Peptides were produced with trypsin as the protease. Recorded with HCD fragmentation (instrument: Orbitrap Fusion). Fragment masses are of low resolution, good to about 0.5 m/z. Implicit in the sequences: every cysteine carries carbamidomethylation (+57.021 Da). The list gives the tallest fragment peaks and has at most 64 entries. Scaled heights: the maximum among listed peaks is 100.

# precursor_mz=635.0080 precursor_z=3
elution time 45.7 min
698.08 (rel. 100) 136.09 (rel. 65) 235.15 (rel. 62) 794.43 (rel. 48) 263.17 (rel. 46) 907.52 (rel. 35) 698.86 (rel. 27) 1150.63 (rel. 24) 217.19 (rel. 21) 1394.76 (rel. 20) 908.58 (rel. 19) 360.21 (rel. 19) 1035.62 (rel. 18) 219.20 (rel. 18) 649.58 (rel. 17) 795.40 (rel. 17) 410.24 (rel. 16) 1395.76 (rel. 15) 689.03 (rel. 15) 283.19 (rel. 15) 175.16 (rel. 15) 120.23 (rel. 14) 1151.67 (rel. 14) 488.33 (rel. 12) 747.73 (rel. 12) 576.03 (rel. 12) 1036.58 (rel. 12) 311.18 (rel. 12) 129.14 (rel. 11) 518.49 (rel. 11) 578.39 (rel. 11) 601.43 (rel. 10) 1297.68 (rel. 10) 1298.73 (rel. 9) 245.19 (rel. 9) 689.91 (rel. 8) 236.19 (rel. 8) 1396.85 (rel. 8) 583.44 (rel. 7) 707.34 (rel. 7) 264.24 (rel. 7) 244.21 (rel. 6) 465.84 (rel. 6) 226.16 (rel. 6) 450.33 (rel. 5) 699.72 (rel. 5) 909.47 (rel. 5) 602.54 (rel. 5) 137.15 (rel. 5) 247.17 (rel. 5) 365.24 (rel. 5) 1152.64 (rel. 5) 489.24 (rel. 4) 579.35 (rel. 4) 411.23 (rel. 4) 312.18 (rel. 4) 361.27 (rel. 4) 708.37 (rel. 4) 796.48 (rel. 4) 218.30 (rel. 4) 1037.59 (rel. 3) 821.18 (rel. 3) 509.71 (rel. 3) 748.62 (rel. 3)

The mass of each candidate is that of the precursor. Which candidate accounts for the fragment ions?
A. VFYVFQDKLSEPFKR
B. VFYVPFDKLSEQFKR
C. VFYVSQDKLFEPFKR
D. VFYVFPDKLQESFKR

VFYVPFDKLSEQFKR, candidate B.

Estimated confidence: 0.99
Assignments:
175.16 → y(1)
450.33 → y(3)
578.39 → y(4)
707.34 → y(5)
794.43 → y(6)
907.52 → y(7)
1035.62 → y(8)
518.49 → y(8)++
1150.63 → y(9)
576.03 → y(9)++
1297.68 → y(10)
649.58 → y(10)++
1394.76 → y(11)
698.08 → y(11)++
465.84 → y(11)+++
747.73 → y(12)++
247.17 → b(2)
410.24 → b(3)
689.03 → y(11)-H2O++
219.20 → a(2)
120.23 → imm(F)
136.09 → imm(Y)
411.23 → b(3) isotope
579.35 → y(4) isotope
708.37 → y(5) isotope
795.40 → y(6) isotope
908.58 → y(7) isotope
1036.58 → y(8) isotope
1151.67 → y(9) isotope
1298.73 → y(10) isotope
1395.76 → y(11) isotope